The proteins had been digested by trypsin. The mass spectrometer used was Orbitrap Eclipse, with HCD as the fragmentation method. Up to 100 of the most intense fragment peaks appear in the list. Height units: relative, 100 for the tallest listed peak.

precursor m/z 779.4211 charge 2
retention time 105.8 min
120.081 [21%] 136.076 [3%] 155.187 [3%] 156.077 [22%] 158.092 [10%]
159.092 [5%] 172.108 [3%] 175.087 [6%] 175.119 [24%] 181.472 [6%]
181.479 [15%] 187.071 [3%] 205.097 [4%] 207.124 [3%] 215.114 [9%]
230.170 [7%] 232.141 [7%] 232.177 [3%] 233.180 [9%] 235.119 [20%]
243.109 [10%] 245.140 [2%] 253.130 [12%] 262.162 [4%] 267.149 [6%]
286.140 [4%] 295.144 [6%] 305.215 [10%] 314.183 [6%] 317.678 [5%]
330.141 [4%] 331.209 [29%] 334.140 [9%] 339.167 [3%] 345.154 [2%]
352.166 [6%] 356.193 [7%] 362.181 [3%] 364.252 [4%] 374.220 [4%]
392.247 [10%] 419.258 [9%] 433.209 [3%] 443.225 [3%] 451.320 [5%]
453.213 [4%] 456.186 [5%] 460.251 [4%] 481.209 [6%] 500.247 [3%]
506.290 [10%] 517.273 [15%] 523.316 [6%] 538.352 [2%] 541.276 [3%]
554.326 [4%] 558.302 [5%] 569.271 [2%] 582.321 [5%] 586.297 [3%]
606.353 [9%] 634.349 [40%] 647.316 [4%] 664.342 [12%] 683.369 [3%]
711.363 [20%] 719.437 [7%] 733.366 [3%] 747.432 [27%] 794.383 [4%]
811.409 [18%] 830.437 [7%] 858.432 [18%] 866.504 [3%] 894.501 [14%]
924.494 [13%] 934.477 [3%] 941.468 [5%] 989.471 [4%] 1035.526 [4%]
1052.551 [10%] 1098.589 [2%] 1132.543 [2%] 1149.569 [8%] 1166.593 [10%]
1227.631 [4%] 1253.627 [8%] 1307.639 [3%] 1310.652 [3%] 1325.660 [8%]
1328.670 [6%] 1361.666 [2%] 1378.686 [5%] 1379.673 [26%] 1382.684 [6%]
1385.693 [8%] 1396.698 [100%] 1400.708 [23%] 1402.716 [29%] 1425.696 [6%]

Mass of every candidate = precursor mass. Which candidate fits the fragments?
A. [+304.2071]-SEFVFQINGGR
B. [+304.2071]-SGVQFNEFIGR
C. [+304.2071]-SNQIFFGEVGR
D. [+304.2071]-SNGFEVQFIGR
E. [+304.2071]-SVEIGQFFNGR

Best fit: C
In terms of matched b and y ions, the counts are 4 for A, 4 for B, 17 for C, 6 for D and 4 for E.

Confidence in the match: high, 99%
Explained peaks: y1 = 175.119, y2 = 232.141, y3 = 331.209, y4 = 460.251, y5 = 517.273, y6 = 664.342, y7 = 811.409, y8 = 924.494, y9 = 1052.551, y10 = 1166.593, b1 = 392.247, b2 = 506.290, b3 = 634.349, b4 = 747.432, b5 = 894.501, b7 = 1098.589, b8 = 1227.631, y1-NH3 = 158.092, y2-NH3 = 215.114, y3-NH3 = 314.183, y4-NH3 = 443.225, y5-NH3 = 500.247, y6-NH3 = 647.316, y7-NH3 = 794.383, y9-NH3 = 1035.526, y10-NH3 = 1149.569, a1 = 364.252, a3 = 606.353, a4 = 719.437, a5 = 866.504, GEV internal = 286.140, FGE internal = 334.140, FFG internal = 352.166, NQI internal = 356.193, FGEV internal = 433.209, FFGE internal = 481.209, immonium F = 120.081, intact tag = 305.215